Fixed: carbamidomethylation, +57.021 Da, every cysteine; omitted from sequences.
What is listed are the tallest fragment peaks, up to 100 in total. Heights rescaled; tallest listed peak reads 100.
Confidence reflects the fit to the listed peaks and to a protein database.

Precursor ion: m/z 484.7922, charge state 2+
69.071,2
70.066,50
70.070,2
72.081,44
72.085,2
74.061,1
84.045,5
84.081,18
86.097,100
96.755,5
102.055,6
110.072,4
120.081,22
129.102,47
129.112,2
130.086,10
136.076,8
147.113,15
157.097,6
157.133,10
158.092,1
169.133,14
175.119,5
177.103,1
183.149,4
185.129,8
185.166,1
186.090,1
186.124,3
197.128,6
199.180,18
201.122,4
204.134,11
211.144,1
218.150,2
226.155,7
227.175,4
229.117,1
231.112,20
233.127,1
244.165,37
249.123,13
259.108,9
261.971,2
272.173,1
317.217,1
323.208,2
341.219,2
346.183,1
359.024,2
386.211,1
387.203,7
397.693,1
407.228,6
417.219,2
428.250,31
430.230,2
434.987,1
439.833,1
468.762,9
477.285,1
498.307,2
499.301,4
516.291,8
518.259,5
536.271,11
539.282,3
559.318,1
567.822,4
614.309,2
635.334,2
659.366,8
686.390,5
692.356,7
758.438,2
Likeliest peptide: IPVENVIGK (prob. 95%)
Modified residues: none; Elemental formula: C44H77N11O13; Mass error: -0.4 ppm; Bond coverage: 6 of 8; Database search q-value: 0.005; Neutral mass: 967.570 Da
Peak identities:
| m/z | ion |
|---|---|
| 86.10 | immonium L/I |
| 70.07 | immonium P |
| 129.10 | y(1)-H2O |
| 72.08 | immonium V |
| 428.25 | y(8)++ |
| 84.08 | immonium K-NH3 |
| 147.11 | y(1) |
| 169.13 | internal PV-CO |
| 204.13 | y(2) |
| 536.27 | b(5)-NH3 |
| 130.09 | y(1)-NH3 |
| 659.37 | y(6) |
| 102.06 | immonium E |
| 197.13 | internal PV |
| 84.05 | immonium E-H2O |
| 183.15 | a(2) |
| 201.12 | internal VE-CO |
| 539.28 | internal PVENV |
| 186.12 | y(2)-H2O |
| 758.44 | y(7) |
| 635.33 | b(6)-NH3 |
| 229.12 | internal VE |
| 317.22 | y(3) |
| 211.14 | b(2) |
Probably mixed in: AIVGIVAGGGR, charge 2, m/z 485.29; its peaks: y(1) 175.12, b(2) 185.13, b(4) 341.22, y(4) 346.18, y(5) 417.22, y(6) 516.29, y(8) 686.39

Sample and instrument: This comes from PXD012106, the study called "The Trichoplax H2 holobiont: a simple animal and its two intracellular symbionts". The sample derives from Trichoplax sp. H2. Experimental condition: material: whole animals. The protein sample was treated with trypsin for digestion. Acquisition: HCD on Q Exactive.